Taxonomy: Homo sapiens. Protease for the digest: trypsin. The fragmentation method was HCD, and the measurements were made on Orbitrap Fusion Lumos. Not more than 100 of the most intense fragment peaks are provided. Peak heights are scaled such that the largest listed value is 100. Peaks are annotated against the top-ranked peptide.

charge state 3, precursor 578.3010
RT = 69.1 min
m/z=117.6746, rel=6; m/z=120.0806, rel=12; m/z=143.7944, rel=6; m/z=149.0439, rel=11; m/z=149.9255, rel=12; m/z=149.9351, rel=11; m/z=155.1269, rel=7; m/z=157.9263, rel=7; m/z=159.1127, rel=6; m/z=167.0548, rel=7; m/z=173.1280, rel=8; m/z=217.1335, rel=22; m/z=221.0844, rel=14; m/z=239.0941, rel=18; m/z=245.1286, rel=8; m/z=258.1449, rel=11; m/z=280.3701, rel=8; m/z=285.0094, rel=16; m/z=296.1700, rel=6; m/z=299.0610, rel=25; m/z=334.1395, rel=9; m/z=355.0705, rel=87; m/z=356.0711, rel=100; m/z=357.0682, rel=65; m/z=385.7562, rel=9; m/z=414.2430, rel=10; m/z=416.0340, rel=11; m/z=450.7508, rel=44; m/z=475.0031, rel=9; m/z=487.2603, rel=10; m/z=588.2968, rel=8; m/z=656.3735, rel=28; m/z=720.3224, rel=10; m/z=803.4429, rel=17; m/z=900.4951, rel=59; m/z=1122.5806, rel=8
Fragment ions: 120.0806 (Imm-F) | 155.1269 (y1) | 258.1449 (internal SLG) | 296.1700 (y3-NH3) | 334.1395 (internal FAD) | 414.2430 (y4) | 450.7508 (y8 2+) | 487.2603 (internal PFLE) | 656.3735 (y6) | 720.3224 (b7) | 803.4429 (y7) | 900.4951 (y8)
Possible identities: {"EFADSLGIPFLETSAK(+8)": 0.90}
PTMs: a heavy SILAC label on K16
Monoisotopic mass: 1731.8811 Da
Matched intensity: 32%
Bond coverage: 6 of 15
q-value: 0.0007
Neutral mass: 1731.881 Da
Stretches of unproven order: E1-G7, L11-E12, T13-A15